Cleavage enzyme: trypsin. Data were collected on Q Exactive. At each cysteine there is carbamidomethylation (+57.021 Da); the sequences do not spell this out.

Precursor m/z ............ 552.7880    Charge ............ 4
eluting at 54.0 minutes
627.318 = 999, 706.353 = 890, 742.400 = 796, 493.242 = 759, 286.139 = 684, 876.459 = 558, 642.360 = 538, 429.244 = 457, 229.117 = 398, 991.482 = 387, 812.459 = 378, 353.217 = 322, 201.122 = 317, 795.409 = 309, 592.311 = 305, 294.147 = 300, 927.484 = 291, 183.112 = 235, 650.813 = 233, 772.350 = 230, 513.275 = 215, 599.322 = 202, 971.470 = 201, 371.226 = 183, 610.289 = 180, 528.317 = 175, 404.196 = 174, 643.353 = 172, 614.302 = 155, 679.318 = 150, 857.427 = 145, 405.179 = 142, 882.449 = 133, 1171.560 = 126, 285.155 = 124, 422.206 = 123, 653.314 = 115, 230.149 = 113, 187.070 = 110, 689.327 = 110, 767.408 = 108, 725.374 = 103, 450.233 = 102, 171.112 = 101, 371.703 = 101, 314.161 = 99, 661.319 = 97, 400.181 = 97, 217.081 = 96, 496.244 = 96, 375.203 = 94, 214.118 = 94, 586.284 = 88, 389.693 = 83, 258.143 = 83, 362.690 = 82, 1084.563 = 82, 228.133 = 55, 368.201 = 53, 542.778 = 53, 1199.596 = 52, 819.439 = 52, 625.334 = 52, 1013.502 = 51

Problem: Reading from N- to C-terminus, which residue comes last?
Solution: Lysine, i.e. K.

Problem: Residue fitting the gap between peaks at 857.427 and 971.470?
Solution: Subtraction gives 114.043, which matches the residue mass of asparagine (N) (114.043).

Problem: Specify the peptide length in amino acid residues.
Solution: A total of 19 residues.

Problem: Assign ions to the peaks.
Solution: 375.203: y3, 742.400: y6, 371.703: y6++, 857.427: y7, 971.470: y8, 1084.563: y9, 542.778: y9++, 650.813: y11++, 513.275: b4, 627.318: b5, 314.161: b5++, 362.690: b6++, 795.409: b7, 725.374: y6-NH3, 496.244: b4-NH3, 610.289: b5-NH3, 706.353: b6-H2O, 389.693: b7-NH3++, 599.322: a5, 767.408: a7, 368.201: internal PNR

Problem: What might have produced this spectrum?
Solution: LRENNPAITDLNDPNRPMK (prob. 0.99)